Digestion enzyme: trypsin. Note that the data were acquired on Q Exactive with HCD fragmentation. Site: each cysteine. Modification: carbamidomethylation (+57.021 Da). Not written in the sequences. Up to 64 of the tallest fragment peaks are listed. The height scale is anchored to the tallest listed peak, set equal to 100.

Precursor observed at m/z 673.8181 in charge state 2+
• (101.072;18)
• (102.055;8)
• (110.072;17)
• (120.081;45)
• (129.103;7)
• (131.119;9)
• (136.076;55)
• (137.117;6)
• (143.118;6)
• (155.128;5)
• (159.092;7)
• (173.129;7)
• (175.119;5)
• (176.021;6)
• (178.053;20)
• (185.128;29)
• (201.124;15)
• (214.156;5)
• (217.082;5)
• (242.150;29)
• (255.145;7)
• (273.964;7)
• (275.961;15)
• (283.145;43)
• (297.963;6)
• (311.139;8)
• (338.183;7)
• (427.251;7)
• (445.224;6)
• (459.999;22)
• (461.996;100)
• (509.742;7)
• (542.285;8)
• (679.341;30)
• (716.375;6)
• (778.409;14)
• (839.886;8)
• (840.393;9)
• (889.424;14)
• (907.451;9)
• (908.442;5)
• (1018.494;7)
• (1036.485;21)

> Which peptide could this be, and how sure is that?
FYEEVHDLER[+10.0083] (prob. 99%)

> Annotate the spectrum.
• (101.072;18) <?>
• (102.055;8) <Imm-E>
• (110.072;17) <Imm-H>
• (120.081;45) <Imm-F>
• (129.103;7) <?>
• (131.119;9) <?>
• (136.076;55) <Imm-Y>
• (137.117;6) <?>
• (143.118;6) <?>
• (155.128;5) <?>
• (159.092;7) <?>
• (173.129;7) <?>
• (175.119;5) <?>
• (176.021;6) <?>
• (178.053;20) <?>
• (185.128;29) <y1>
• (201.124;15) <?>
• (214.156;5) <?>
• (217.082;5) <?>
• (242.150;29) <?>
• (255.145;7) <?>
• (273.964;7) <?>
• (275.961;15) <?>
• (283.145;43) <a2>
• (297.963;6) <?>
• (311.139;8) <b2>
• (338.183;7) <?>
• (427.251;7) <y3>
• (445.224;6) <y7-H2O++>
• (459.999;22) <?>
• (461.996;100) <?>
• (509.742;7) <y8-H2O++>
• (542.285;8) <y4>
• (679.341;30) <y5>
• (716.375;6) <?>
• (778.409;14) <y6>
• (839.886;8) <?>
• (840.393;9) <?>
• (889.424;14) <?>
• (907.451;9) <y7>
• (908.442;5) <?>
• (1018.494;7) <y8-H2O>
• (1036.485;21) <y8>

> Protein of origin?
Nucleosome assembly protein 1-like 4 (NAP1L4, Q99733, Homo sapiens), residues 84 to 93 (not unique: other genes encoding it, 1).

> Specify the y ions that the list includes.
y1, y3, y4, y5, y6, y7 and y8.

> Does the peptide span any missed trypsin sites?
None present.

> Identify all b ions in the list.
b2.